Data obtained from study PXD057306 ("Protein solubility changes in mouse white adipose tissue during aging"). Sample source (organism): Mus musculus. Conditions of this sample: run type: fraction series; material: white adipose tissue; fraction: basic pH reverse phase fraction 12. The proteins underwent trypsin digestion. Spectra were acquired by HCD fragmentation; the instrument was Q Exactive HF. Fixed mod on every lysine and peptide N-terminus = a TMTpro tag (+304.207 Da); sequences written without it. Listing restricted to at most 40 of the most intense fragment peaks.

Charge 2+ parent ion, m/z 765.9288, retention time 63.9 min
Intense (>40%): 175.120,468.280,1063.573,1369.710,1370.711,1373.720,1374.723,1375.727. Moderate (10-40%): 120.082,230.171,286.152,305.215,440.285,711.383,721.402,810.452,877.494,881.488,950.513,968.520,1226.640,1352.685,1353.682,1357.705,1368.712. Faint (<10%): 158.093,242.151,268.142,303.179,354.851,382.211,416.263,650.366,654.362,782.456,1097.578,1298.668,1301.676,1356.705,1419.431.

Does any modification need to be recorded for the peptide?
None.

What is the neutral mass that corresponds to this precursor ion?
By the relation M = (m/z − 1.00728) × 2, M is 1529.843 Da.

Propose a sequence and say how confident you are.
YWGVASFLQR
P(correct): 99%
Other contenders: none

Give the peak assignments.
120.082	F immonium
158.093	y1-17
175.120	y1
242.151	int. LQ
286.152	y2-17
303.179	y2
305.215	cleaved tag
416.263	y3
440.285	a1
468.280	b1
650.366	y5
654.362	b2
711.383	b3
721.402	y6
782.456	a4
810.452	b4
877.494	y8
881.488	b5
950.513	b6-18
968.520	b6
1063.573	y9
1097.578	b7-18